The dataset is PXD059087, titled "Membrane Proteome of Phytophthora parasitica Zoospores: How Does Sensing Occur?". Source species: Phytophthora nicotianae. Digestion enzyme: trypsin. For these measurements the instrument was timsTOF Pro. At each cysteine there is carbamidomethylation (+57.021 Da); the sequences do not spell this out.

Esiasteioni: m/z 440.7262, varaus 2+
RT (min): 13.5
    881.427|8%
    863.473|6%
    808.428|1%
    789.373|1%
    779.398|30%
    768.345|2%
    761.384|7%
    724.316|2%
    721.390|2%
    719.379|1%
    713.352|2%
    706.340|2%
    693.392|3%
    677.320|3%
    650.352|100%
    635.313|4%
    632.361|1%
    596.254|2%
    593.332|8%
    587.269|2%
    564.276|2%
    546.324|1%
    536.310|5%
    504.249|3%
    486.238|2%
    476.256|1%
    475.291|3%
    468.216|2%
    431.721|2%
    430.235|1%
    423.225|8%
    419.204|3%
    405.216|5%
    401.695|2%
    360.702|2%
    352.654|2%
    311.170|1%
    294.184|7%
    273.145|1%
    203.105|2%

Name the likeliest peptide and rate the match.
TEINEFK (good)

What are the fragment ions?
294.184: y2 +FK
423.225: y3 +E
650.352: y5 +IN
779.398: y6 +E
587.269: b5
405.216: y3-H2O
761.384: y6-H2O
203.105: a2
431.721: parent-H2O^2+
504.249: internal-INEF

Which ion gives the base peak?
m/z 650.352 is labelled y5, which refers to the last 5 residues (INEFK), charge 1+.